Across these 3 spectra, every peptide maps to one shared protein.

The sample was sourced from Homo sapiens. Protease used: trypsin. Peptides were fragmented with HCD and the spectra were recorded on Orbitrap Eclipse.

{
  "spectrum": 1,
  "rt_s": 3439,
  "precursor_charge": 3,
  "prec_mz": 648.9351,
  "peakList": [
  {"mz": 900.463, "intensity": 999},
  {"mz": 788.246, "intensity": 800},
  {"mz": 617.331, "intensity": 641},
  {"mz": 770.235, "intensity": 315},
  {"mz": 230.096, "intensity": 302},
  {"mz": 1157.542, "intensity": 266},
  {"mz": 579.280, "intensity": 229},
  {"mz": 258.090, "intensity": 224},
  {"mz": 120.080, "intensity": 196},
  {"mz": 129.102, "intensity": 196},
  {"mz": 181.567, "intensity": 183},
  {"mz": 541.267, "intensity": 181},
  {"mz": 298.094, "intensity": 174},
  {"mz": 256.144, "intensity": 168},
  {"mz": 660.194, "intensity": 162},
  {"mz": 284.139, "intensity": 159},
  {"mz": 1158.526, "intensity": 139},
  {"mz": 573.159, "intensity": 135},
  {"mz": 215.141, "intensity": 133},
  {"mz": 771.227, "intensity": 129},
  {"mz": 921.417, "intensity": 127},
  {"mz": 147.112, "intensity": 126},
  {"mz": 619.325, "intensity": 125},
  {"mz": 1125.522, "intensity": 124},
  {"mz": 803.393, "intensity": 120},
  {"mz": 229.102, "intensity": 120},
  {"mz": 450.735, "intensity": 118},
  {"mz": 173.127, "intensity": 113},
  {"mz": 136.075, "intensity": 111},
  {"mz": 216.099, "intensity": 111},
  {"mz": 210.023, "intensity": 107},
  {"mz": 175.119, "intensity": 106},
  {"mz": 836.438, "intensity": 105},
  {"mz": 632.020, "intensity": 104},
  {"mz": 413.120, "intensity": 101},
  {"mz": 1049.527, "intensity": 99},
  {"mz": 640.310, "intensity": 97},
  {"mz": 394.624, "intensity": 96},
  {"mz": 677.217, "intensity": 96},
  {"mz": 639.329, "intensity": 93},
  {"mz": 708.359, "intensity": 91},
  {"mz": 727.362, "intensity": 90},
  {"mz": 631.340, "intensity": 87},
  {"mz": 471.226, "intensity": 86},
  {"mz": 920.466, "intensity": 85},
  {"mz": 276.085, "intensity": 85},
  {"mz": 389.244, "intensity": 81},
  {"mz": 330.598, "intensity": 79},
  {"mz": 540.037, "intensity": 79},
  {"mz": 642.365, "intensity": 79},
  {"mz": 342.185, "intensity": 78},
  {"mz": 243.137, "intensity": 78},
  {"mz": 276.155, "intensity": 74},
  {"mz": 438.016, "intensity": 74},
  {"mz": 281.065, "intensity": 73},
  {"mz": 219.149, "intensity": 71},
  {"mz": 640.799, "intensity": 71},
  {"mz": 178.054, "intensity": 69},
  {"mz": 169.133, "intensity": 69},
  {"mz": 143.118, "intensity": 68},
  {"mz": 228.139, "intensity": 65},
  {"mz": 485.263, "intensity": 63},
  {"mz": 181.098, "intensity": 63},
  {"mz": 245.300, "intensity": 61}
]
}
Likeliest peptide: C[+57.0215]HDC[+57.0215]SQPC[+57.0215]PWPMIEK (0.99)
Peak identities:
y7+	900.46
b6+	788.25
y5+	617.33
b6-H2O+	770.24
internal PC[+57.0215]-CO	230.10
y9+	1157.54
y9++	579.28
internal PC[+57.0215]	258.09
y1-H2O+	129.10
b2+	298.09
internal PW-CO	256.14
b5+	660.19
internal PW	284.14
b4+	573.16
b6-NH3+	771.23
y1+	147.11
internal PM	229.10
y7++	450.74
internal SQ	216.10
b3+	413.12
b6++	394.62
internal PMIE	471.23
y3+	389.24
b5++	330.60
internal PMI	342.19
y2+	276.16

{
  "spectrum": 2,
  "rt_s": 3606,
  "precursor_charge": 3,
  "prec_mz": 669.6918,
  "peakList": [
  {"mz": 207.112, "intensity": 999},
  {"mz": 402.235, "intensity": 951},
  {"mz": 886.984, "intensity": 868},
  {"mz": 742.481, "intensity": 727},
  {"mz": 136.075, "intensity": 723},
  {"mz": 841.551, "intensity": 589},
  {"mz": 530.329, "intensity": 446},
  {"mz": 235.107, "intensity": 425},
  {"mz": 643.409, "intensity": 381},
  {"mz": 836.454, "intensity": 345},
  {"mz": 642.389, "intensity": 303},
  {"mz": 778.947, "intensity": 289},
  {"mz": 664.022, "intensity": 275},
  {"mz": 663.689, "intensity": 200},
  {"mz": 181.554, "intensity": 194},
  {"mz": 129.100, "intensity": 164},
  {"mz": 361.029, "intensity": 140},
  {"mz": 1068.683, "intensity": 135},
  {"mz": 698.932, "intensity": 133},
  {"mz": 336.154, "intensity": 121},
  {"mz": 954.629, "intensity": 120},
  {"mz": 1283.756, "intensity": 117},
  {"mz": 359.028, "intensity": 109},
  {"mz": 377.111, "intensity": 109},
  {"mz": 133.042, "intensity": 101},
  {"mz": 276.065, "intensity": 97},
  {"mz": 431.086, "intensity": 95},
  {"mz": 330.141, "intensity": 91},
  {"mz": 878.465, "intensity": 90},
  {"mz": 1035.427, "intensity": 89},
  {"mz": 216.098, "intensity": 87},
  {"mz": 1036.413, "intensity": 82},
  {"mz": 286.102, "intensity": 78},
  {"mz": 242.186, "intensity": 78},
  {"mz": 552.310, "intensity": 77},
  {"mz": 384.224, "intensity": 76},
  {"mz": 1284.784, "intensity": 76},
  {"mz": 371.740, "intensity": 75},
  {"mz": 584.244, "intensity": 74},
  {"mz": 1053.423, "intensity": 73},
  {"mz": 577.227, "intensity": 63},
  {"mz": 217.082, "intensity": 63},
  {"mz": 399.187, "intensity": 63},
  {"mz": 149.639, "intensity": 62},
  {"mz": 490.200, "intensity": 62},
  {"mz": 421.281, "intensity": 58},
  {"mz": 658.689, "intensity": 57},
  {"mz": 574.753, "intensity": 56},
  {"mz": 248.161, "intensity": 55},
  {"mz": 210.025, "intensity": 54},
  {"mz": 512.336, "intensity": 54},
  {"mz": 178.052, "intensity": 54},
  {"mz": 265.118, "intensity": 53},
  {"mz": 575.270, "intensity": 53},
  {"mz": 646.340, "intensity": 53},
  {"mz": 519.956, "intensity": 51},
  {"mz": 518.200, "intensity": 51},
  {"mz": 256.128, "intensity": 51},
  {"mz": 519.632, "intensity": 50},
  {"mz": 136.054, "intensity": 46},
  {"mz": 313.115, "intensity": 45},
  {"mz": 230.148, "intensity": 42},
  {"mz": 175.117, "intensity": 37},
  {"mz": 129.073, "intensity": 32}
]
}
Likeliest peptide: AYTDC[+57.0215]LSQNLVVIKPGTK (0.99)
Peak identities:
a2+	207.11
y4+	402.24
y16++	886.98
y7+	742.48
imm Y	136.08
y8+	841.55
y5+	530.33
b2+	235.11
y6+	643.41
y15++	836.45
y12++	642.39
y14++	778.95
p-NH3+++	664.02
p-H2O+++	663.69
y1-H2O+	129.10
y10+	1068.68
y13++	698.93
b3+	336.15
y9+	954.63
y12+	1283.76
internal TDC[+57.0215]	377.11
imm C(cam)	133.04
internal DC[+57.0215]	276.07
internal SQN	330.14
y16-NH3++	878.47
b9-H2O+	1035.43
internal SQ	216.10
b9-NH3+	1036.41
internal IK	242.19
y4-H2O+	384.22
y7++	371.74
b9+	1053.42
internal TD	217.08
internal TDC[+57.0215]L	490.20
y8++	421.28
y2+	248.16
internal YT	265.12
internal PGT	256.13
y2-H2O+	230.15

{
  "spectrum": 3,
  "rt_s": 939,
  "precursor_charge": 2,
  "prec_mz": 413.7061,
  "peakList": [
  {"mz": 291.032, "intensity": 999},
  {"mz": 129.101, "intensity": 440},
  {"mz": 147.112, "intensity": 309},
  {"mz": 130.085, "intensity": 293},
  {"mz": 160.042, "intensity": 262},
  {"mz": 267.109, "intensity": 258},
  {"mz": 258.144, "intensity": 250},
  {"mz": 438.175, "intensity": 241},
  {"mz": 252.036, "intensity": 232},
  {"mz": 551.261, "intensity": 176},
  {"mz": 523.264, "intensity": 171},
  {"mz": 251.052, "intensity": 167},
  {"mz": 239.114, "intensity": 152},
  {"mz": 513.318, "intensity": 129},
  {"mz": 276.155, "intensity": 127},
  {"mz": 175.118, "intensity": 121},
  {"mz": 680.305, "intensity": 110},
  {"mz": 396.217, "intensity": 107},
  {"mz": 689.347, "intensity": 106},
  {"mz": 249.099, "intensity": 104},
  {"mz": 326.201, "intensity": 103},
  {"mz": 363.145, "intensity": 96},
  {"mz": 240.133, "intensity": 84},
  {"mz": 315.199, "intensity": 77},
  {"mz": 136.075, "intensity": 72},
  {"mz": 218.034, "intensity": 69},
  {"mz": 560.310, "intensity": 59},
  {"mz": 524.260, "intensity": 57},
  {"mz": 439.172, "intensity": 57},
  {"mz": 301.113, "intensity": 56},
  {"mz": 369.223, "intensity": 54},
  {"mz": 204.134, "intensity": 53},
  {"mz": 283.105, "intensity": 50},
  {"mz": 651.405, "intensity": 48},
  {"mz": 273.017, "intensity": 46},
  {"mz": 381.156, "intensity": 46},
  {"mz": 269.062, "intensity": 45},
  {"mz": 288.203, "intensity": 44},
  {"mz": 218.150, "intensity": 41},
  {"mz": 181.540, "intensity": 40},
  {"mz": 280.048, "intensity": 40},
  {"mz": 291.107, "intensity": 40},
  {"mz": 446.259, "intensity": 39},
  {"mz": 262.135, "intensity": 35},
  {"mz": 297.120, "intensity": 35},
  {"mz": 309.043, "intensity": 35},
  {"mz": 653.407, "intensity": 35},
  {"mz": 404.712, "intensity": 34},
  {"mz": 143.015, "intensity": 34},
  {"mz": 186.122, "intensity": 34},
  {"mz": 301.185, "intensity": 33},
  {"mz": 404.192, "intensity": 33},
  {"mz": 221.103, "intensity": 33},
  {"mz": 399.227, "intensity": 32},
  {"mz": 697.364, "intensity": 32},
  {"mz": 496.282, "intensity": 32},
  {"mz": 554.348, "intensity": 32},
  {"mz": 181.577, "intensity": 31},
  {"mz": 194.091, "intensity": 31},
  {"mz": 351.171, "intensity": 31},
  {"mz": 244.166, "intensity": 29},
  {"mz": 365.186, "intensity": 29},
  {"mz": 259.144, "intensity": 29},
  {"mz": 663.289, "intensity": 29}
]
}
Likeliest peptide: HENGIEK (0.99)
Peak identities:
y1-H2O+	129.10
y1+	147.11
y1-NH3+	130.09
b2+	267.11
y2-H2O+	258.14
b4+	438.18
b5+	551.26
a5+	523.26
a2+	239.11
y2+	276.16
b6+	680.31
y6+	689.35
b2-H2O+	249.10
b3-H2O+	363.15
y5+	560.31
internal ENG	301.11
internal ENG-H2O	283.11
b3+	381.16
y4+	446.26

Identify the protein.
Tumor necrosis factor receptor superfamily member 21 (TNFRSF21, O75509).

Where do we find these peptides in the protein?
HENGIEK (99-105), CHDCSQPCPWPMIEK (106-120), AYTDCLSQNLVVIKPGTK (188-205).

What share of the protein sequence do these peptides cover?
40 of its 655 residues (6%).